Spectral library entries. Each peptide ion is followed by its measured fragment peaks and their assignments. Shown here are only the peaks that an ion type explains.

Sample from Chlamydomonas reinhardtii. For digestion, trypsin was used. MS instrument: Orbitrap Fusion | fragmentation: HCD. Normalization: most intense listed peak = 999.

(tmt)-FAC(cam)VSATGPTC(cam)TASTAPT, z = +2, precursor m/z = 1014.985
199.108 129 y2-H2O,
217.119 999 y2,
238.119 86 internal TGP-H2O,
256.130 102 internal TGP,
288.155 93 y3,
377.238 69 b1,
448.277 83 b2,
608.307 186 b3,
707.379 324 b4,
794.408 331 b5,
847.439 101 b6-H2O,
865.445 589 b6,
948.484 71 b7-H2O,
966.492 700 b7,
967.497 706 b7+i,
1005.507 141 b8-H2O,
1023.515 666 b8,
1024.517 684 b8+i,
1221.613 141 b10
Match probability: 0.99

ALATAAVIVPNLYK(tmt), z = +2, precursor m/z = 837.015
185.129 38 b2,
226.120 29 internal ATA-H2O,
230.170 56 whole tag,
244.129 38 internal ATA,
256.166 28 b3,
315.167 45 internal ATAA,
325.188 31 internal PNL,
339.202 42 b4-H2O,
355.231 27 internal AAVI,
357.214 27 b4,
376.275 104 y1,
410.240 59 b5-H2O,
428.250 55 b5,
471.293 22 a6,
481.276 83 b6-H2O,
499.287 106 b6,
539.339 84 y2,
570.359 21 a7,
580.345 61 b7-H2O,
598.356 98 b7,
652.427 42 y3,
711.440 23 b8,
766.467 37 y4,
846.497 28 y5-NH3,
863.519 999 y5,
962.587 325 y6,
1075.673 256 y7,
1174.743 116 y8,
1245.778 78 y9
Match probability: 0.99

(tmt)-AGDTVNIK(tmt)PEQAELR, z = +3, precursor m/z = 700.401
175.119 308 y1,
230.171 476 whole tag,
288.203 718 y2,
301.208 95 b1,
473.257 516 b3,
574.305 158 b4,
600.349 127 y8(2+),
616.336 151 y5,
629.384 999 b8(2+),
656.896 109 y9(2+),
673.373 152 b5,
694.400 179 prec-H2O(3+),
694.731 331 prec-NH3(3+),
713.913 152 y10(2+),
742.431 182 b10(2+),
787.416 270 b6,
806.465 133 b11(2+),
813.976 405 y12(2+),
841.977 148 b12(2+),
842.442 863 y7,
899.999 149 y14(2+),
900.504 252 b7,
906.503 954 b13(2+),
963.040 234 b14(2+),
1199.707 77 y8
Match probability: 0.99

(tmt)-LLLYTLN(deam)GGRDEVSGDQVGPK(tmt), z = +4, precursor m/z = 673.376
136.076 118 Imm-Y,
230.171 104 whole tag,
237.168 248 y2(2+),
260.088 45 internal SGD,
265.679 95 y3(2+),
343.255 76 b1,
376.276 357 y1,
456.339 93 b2,
473.329 659 y2,
530.351 999 y3,
569.424 238 b3,
629.419 149 y4,
732.489 212 b4,
788.434 116 b12(2+),
815.531 121 b5-H2O,
833.534 221 b5,
837.969 155 b13(2+),
872.473 55 b14-H2O(2+),
881.486 96 b14(2+),
909.994 58 b15(2+),
910.503 83 b15(2+)+i,
967.511 597 b16(2+),
1031.539 612 b17(2+),
1061.652 116 b7,
1109.591 56 b19(2+)
Match probability: 0.95